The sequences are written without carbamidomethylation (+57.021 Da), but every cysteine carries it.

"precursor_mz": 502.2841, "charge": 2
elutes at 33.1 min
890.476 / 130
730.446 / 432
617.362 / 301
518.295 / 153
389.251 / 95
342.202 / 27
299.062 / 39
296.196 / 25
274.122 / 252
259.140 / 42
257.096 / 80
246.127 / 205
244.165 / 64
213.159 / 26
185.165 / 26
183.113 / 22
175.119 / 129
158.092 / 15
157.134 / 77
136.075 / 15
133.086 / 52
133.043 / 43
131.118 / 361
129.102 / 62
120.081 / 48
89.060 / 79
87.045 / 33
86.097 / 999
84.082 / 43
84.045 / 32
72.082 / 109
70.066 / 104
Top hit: LCLVELTR
Confidence: 99%
Also possible: none
Modifications: only the fixed ones | Formula: C43H78N12O13S | Calculated mass: 1002.5532 Da | Precursor error: +0.4 ppm | Explained intensity: 73% | Source protein: arginine--tRNA ligase (LMXM_27_1310, E9AZ37) | Position in protein: 667-674 | Species: Leishmania mexicana | Observed mass: 1002.554 Da | Order not shown by the fragments: L6-T7
Marked peaks:
| m/z | ion |
|---|---|
| 86.10 | imm. L/I |
| 730.45 | y6 |
| 617.36 | y5 |
| 274.12 | b2 |
| 246.13 | a2 |
| 518.30 | y4 |
| 890.48 | y7 |
| 175.12 | y1 |
| 72.08 | imm. V |
| 389.25 | y3 |
| 133.04 | imm. C(cam) |
| 259.14 | y2-17 |
| 84.05 | imm. E-18 |
| 342.20 | int. LVE |
| 213.16 | int. LV |
| 185.17 | int. LV-28 |
| 158.09 | y1-17 |

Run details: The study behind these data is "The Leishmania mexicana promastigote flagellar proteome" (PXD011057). The sample derives from Leishmania mexicana MHOM/GT/2001/U1103. Recorded for this sample: run type: fraction series; time: promastigote stage; material: deflagellated cell bodies; extract: detergent-soluble (1% octylglucoside supernatant); fraction: gel slice 3. Digestion enzyme: trypsin. These spectra were measured on Q Exactive.